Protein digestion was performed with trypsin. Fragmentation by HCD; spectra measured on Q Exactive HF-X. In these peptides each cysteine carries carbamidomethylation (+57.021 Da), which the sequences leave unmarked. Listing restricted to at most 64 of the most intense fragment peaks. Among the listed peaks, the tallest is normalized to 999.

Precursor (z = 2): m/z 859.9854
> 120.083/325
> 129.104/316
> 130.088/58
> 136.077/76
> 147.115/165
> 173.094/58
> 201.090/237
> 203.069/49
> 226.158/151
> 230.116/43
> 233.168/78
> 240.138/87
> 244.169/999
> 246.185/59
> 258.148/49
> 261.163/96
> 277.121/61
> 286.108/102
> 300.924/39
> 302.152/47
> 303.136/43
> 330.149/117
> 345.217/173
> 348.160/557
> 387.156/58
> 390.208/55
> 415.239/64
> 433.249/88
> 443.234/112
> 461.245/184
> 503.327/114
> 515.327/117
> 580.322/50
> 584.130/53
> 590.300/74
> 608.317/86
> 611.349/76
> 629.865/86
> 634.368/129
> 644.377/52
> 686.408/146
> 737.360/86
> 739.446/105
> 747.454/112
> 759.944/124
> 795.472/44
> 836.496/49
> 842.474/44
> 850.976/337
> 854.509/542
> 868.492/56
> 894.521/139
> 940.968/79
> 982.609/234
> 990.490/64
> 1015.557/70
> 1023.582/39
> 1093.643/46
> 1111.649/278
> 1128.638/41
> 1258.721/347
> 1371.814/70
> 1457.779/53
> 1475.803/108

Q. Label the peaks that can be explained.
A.
* 147.115 = y(1) +K
* 244.169 = y(2) +P
* 345.217 = y(3) +T
* 515.327 = y(5) +GL
* 854.509 = y(8) +PIE
* 982.609 = y(9) +K
* 1111.649 = y(10) +E
* 1258.721 = y(11) +F
* 629.865 = y(11)^2
* 1371.814 = y(12) +L
* 686.408 = y(12)^2
* 759.944 = y(13)^2 +F
* 201.090 = b(2) +EA
* 348.160 = b(3) +F
* 461.245 = b(4) +L
* 608.317 = b(5) +F
* 737.360 = b(6) +E
* 1475.803 = b(13)
* 129.104 = y(1)-18
* 130.088 = y(1)-17
* 226.158 = y(2)-18
* 739.446 = y(7)-18
* 836.496 = y(8)-18
* 1093.643 = y(10)-18
* 330.149 = b(3)-18
* 443.234 = b(4)-18
* 590.300 = b(5)-18
* 1457.779 = b(13)-18
* 173.094 = a(2)
* 433.249 = a(4)
* 580.322 = a(5)
* 850.976 = parent-18^2
* 233.168 = int. FL-28
* 240.138 = int. EK-18
* 258.148 = int. EK
* 261.163 = int. FL
* 277.121 = int. FE
* 390.208 = int. LFE
* 611.349 = int. PIEGLT
* 120.083 = imm. F

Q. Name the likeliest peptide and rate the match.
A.
* EAFLFEKPIEGLTPK [0.99]
Probable second peptide in the scan: DSTTNTIKEPYSDTQFLMGTVVK/3 at m/z 859.10, with b(2) 203.069, y(2) 246.185, y(5) 503.327, y(6) 634.368, y(7) 747.454, y(8) 894.521, b(9) 990.490